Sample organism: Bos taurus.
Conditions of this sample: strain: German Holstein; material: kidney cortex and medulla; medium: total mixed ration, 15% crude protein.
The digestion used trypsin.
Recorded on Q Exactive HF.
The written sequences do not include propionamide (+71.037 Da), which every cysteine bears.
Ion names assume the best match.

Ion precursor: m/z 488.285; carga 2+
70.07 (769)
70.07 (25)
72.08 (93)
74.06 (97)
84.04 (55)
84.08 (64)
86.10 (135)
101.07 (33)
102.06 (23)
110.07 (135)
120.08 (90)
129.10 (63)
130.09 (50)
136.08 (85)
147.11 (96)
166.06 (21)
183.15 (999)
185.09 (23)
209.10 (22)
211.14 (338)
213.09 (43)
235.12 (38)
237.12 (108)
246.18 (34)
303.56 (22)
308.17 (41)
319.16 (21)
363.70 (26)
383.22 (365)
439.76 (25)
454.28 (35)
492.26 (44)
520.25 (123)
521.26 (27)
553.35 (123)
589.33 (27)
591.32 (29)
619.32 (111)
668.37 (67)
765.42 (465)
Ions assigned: y1 147.11, y2 246.18, y4 454.28, y5 553.35, y6 668.37, y7 765.42, y7++ 383.22, y8++ 439.76, b2 211.14, y1-H2O 129.10, y1-NH3 130.09, a2 183.15, int. PD-CO 185.09, int. AH 209.10, int. PD 213.09, int. VAH 308.17, int. PDVAH 520.25, int. PDVAHV 619.32, imm. P 70.07, imm. V 72.08, imm. K-NH3 84.08, imm. L/I 86.10, imm. H 110.07
First choice: PLPDVAHVK
Estimated confidence: 99%
Modifications: none
Elemental formula: C45H74N12O12
Explained intensity: 85%
Backbone bonds with an ion: 7 of 8
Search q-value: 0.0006
Protein: Cytochrome c oxidase subunit 4 isoform 1, mitochondrial (COX4I1, P00423)
Protein's organism: Bos taurus
Order taken from the database: A6-H7